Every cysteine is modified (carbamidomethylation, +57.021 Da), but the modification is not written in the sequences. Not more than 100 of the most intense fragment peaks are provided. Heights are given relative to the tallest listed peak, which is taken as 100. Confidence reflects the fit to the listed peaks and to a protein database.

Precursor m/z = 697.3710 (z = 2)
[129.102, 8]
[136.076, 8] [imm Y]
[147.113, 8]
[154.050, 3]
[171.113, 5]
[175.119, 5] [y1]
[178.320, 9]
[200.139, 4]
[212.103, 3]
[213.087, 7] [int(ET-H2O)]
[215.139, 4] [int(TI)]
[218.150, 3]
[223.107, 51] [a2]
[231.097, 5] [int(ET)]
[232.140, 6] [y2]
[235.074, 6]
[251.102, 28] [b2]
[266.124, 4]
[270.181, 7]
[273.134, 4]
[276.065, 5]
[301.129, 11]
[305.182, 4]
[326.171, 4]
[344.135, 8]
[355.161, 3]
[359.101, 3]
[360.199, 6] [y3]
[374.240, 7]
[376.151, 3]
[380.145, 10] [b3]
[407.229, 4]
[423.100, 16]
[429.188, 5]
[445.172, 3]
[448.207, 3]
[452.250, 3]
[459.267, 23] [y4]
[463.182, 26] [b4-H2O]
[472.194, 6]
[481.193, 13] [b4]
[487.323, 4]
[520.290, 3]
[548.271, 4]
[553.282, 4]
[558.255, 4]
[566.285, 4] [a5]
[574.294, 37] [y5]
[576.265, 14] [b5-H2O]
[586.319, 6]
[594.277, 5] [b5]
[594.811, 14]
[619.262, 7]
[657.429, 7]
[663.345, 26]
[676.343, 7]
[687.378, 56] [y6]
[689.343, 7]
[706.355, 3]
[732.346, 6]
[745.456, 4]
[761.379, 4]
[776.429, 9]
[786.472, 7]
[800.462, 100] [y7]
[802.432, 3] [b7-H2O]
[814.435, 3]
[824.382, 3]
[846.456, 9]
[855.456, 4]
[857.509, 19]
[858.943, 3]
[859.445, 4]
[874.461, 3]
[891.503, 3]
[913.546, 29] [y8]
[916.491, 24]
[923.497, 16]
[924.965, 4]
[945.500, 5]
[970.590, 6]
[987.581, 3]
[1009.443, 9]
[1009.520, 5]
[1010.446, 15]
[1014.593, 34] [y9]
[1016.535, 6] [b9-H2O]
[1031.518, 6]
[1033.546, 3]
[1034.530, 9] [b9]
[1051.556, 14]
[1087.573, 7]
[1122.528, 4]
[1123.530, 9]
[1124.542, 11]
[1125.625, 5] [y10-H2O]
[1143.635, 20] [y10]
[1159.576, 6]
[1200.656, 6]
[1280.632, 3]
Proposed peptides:
- SYETILLDVQGR (confidence 0.99)
Calculated monoisotopic mass: 1392.7249 Da | Precursor error: +1.8 ppm | Explained intensity: 51% | Backbone bonds with an ion: 10 of 11 | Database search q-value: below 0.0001 | Order not shown by the fragments: S1-Y2

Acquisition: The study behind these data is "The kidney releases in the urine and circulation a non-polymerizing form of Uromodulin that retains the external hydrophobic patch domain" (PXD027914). Sample details: organism: Homo sapiens; method: Orbitrap Fusion Lumos, trypsin digest, EThcD. Protease for the digest: trypsin. Peptides were fragmented with HCD.